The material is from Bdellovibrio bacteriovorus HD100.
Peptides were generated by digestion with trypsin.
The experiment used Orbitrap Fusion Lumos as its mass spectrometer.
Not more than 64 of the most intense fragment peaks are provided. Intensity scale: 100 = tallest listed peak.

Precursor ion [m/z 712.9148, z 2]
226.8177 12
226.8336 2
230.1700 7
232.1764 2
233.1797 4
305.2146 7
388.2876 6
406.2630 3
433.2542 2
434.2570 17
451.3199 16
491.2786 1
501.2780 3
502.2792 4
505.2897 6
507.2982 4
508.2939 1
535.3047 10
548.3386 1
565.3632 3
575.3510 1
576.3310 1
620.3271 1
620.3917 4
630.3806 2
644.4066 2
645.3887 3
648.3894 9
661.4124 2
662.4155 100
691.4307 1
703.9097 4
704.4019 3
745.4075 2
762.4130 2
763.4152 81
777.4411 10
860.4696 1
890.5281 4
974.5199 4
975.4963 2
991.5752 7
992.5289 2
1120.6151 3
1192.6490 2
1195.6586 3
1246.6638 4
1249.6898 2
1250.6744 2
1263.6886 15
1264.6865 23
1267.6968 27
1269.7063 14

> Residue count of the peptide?
Residues: 7.

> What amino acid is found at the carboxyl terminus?
K (lysine).

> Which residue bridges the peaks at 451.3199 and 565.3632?
Peak-to-peak difference 114.0433; matches asparagine (N), residue mass 114.0429.

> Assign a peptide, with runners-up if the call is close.
(+304.21)-ETLDPNK(+304.21), probability 0.99

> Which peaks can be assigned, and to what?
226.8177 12 n/a
226.8336 2 n/a
230.1700 7 n/a
232.1764 2 n/a
233.1797 4 n/a
305.2146 7 intact tag
388.2876 6 n/a
406.2630 3 a1
433.2542 2 n/a
434.2570 17 b1
451.3199 16 y1
491.2786 1 n/a
501.2780 3 n/a
502.2792 4 n/a
505.2897 6 n/a
507.2982 4 n/a
508.2939 1 n/a
535.3047 10 b2
548.3386 1 y2-NH3
565.3632 3 y2
575.3510 1 n/a
576.3310 1 n/a
620.3271 1 n/a
620.3917 4 a3
630.3806 2 b3-H2O
644.4066 2 y3-H2O
645.3887 3 y3-NH3
648.3894 9 b3
661.4124 2 n/a
662.4155 100 y3
691.4307 1 n/a
703.9097 4 p-H2O++
704.4019 3 p-NH3++
745.4075 2 b4-H2O
762.4130 2 n/a
763.4152 81 b4
777.4411 10 y4
860.4696 1 b5
890.5281 4 y5
974.5199 4 b6
975.4963 2 n/a
991.5752 7 y6
992.5289 2 n/a
1120.6151 3 n/a
1192.6490 2 n/a
1195.6586 3 n/a
1246.6638 4 n/a
1249.6898 2 n/a
1250.6744 2 n/a
1263.6886 15 n/a
1264.6865 23 n/a
1267.6968 27 n/a
1269.7063 14 n/a

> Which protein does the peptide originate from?
Energy-dependent translational throttle protein EttA (ettA, Q6MNC7), residues 400 to 406.

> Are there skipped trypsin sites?
No site was missed.

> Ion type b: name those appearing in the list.
b1, b2, b3, b4, b5 and b6.